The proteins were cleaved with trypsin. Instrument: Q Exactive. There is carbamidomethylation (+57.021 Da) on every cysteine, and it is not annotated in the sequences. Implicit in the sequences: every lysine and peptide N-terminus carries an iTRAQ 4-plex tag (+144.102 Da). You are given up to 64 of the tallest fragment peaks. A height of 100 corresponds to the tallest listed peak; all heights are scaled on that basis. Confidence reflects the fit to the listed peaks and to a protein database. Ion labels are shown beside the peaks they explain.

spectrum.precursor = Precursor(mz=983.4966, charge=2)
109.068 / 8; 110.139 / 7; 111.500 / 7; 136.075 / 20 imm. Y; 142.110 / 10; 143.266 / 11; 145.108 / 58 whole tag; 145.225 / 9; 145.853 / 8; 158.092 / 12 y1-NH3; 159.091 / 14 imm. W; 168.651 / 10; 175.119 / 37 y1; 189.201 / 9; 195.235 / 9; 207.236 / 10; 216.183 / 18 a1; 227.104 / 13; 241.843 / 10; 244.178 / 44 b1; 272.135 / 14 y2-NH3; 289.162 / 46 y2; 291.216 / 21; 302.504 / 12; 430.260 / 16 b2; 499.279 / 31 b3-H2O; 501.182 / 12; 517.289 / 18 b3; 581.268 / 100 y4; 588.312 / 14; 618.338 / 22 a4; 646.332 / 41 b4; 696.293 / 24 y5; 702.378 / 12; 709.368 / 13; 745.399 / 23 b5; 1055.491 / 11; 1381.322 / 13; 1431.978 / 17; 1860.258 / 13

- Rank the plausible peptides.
  VWSEVNQAVLDYENR - 0.99

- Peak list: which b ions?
  b1, b2, b3, b4 and b5.

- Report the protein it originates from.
  Glucose-induced degradation protein 8 homolog (Gid8, Q9D7M1), residues 172 to 186.